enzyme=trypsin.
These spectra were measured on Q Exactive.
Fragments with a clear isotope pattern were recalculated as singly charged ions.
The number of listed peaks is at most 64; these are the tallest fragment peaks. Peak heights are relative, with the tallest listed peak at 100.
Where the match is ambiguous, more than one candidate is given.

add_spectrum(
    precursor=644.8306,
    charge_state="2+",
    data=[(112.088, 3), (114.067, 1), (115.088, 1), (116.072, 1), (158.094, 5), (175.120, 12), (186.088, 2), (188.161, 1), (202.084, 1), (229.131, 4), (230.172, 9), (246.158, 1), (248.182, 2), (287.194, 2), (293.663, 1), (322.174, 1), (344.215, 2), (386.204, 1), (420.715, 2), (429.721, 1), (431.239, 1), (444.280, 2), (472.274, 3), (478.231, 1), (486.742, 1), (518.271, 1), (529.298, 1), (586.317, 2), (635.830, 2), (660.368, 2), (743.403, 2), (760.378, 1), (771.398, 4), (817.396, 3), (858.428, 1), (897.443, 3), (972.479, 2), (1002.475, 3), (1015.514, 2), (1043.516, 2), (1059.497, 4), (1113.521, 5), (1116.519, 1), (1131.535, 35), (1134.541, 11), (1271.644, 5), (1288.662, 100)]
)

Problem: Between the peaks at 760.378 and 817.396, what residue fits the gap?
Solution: The gap is 57.018, which matches glycine (G), residue mass 57.021.

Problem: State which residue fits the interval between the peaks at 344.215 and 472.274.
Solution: A difference of 128.059 is observed; it matches glutamine (Q), residue mass 128.059.

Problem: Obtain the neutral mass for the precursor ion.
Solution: Evaluating 2 × (m/z − 1.00728) gives 1287.647 Da.

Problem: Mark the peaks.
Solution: 175.120 (y1+ +R), 246.158 (y2+ +A), 431.239 (y5+ +GGA), 518.271 (y6+ +S), 760.378 (y9+ +GGQ), 817.396 (y10+ +G), 1002.475 (y12+ +GQ), 287.194 (b1+ +[+229.1629]-G), 344.215 (b2+ +G), 472.274 (b3+ +Q), 529.298 (b4+ +G), 586.317 (b5+ +G), 771.398 (b7+ +GQ), 858.428 (b8+ +S), 972.479 (b10+ +GG), 1043.516 (b11+ +A), 158.094 (y1-NH3+), 229.131 (y2-NH3+), 897.443 (b9-H2O+), 444.280 (a3+), 743.403 (a7+), 1015.514 (a11+), 635.830 (prec-H2O++), 1288.662 (prec+), 186.088 (int. GGA), 202.084 (int. SGG), 112.088 (Imm-R-NH3), 230.172 (intact tag)

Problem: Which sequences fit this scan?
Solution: [+229.1629]-GGQGGGQSGGAAR (99%)

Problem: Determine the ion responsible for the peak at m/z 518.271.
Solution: That peak, m/z 518.271, is y6+: the last 6 residues (SGGAAR), charge 1+.

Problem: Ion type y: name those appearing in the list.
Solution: y1, y2, y5, y6, y9, y10 and y12.